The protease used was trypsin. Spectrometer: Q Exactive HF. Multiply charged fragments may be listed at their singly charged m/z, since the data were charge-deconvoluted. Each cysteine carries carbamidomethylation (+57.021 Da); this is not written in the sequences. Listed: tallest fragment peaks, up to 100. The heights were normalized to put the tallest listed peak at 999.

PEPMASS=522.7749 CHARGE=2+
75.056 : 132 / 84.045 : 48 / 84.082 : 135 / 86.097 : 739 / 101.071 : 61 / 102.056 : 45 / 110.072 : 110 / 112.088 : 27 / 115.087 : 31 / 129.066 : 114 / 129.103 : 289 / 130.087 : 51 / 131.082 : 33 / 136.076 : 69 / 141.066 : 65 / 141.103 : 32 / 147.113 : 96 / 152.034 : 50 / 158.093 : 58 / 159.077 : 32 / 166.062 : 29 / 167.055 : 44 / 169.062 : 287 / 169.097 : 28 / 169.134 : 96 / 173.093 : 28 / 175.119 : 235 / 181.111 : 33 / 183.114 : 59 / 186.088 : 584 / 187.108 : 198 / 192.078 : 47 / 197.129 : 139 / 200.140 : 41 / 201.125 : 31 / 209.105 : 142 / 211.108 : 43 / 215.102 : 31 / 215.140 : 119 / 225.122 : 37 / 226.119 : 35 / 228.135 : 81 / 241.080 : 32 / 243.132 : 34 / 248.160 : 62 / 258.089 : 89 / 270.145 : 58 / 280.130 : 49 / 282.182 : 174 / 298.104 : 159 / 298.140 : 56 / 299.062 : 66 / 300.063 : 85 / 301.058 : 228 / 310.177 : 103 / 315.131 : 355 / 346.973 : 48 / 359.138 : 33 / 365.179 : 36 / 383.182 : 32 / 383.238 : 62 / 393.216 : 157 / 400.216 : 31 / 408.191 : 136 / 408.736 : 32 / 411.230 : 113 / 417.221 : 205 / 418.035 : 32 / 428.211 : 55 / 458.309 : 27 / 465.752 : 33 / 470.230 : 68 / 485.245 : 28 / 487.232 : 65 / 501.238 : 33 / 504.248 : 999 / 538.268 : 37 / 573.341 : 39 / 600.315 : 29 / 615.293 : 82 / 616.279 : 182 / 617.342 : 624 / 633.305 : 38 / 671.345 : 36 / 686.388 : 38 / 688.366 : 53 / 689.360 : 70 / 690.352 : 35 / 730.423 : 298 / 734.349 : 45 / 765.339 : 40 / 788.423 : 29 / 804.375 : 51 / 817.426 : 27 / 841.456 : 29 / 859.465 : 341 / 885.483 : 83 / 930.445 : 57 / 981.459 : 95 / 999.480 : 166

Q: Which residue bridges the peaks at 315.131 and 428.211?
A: The spacing comes out at 113.080. That corresponds to leucine or isoleucine (L/I), residue mass 113.084.

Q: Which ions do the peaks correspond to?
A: {"175.119": "y1", "417.221": "y4", "617.342": "y6", "730.423": "y7", "859.465": "y8", "186.088": "b2", "315.131": "b3", "428.211": "b4", "487.232": "y5-NH3", "600.315": "y6-NH3", "841.456": "y8-H2O", "169.062": "b2-NH3", "298.104": "b3-NH3", "158.093": "a2", "183.114": "internal LS-H2O", "201.125": "internal LS", "215.140": "internal EI-CO", "225.122": "internal EI-H2O", "243.132": "internal EI", "84.045": "imm. E-H2O", "86.097": "imm. L/I", "101.071": "imm. Q", "102.056": "imm. E", "112.088": "imm. R-NH3"}

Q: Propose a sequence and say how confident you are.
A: GQEILSGGQR
Probability: 0.99
Next best: none in contention

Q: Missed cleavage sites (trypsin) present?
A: It has none.

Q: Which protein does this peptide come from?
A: Aspartate--tRNA ligase, cytoplasmic (SMACR_00193, A0A8S9A0Y6), residues 506 to 515.

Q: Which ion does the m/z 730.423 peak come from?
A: That's y7 at m/z 730.423, in other words the last 7 residues (ILSGGQR), charge 1+.

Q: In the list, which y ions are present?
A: y1, y4, y6, y7 and y8.